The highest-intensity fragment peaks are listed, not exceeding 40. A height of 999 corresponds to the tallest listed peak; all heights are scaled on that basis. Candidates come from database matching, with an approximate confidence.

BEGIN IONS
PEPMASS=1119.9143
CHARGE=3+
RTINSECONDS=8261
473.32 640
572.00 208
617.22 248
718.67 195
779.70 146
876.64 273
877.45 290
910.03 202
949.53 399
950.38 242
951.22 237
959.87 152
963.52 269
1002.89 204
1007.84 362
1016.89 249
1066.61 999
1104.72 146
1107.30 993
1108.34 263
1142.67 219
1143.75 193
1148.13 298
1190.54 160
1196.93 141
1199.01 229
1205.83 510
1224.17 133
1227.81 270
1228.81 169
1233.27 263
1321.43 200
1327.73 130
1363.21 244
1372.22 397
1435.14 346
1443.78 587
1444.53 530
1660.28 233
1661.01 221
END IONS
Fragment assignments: 473.32 = y(2) | 617.22 = y(4) | 718.67 = y(5) | 876.64 = y(7) | 963.52 = y(8) | 1227.81 = y(10) | 949.53 = b(7) | 1327.73 = b(11) | 779.70 = b(13)++ | 959.87 = b(16)++ | 1016.89 = b(17)++ | 950.38 = b(7) M+1 | 1228.81 = y(10) M+1
Candidate sequences: {"(tmt)-GHPVDDVPPSPDDLFTIVYTSGTTGSPK(tmt)": 0.90}
Modified residues: a TMT 6/10/11-plex tag on the N-terminus and a TMT 6/10/11-plex tag on K28
Matched intensity: 28%
Bond coverage: 11 of 27
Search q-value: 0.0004
Species: Paratrimastix pyriformis

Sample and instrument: The sample derives from Paratrimastix pyriformis. The sample: material: cells; tmt channels: differential centrifugation subcellular fractions (LOPIT). Enzymatic digestion was performed using trypsin. Fragmentation by CID; spectra measured on Orbitrap Fusion. Low-resolution MS/MS; allow 0.5 m/z on fragment masses.